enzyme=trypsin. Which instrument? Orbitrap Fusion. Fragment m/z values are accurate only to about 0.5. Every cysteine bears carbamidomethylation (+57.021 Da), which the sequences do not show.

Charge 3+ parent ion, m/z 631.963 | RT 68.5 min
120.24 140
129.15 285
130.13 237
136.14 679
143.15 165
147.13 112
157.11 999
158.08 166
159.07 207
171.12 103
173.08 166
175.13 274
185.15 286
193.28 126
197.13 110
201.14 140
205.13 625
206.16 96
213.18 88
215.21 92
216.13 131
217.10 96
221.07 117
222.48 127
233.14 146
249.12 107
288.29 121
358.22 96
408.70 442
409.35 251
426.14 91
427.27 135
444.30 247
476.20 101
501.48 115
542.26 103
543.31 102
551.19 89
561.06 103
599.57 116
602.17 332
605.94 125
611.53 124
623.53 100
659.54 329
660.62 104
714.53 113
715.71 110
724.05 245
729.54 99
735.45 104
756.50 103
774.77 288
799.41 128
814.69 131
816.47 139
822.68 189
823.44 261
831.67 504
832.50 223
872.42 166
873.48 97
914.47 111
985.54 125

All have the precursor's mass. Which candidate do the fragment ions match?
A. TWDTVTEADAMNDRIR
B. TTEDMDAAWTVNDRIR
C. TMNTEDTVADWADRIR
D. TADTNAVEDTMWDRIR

It is C, TMNTEDTVADWADRIR.

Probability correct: 99%
Peak assignments: 157.11 (y1-H2O) | 159.07 (Imm-W) | 175.13 (y1) | 205.13 (a2) | 233.14 (b2) | 288.29 (y2) | 408.70 (y6²⁺) | 427.27 (y3-NH3) | 444.30 (y3) | 602.17 (y10²⁺) | 659.54 (y11²⁺) | 724.05 (y12²⁺) | 774.77 (y13²⁺) | 799.41 (y6-NH3) | 816.47 (y6) | 831.67 (y14²⁺) | 914.47 (y7-NH3)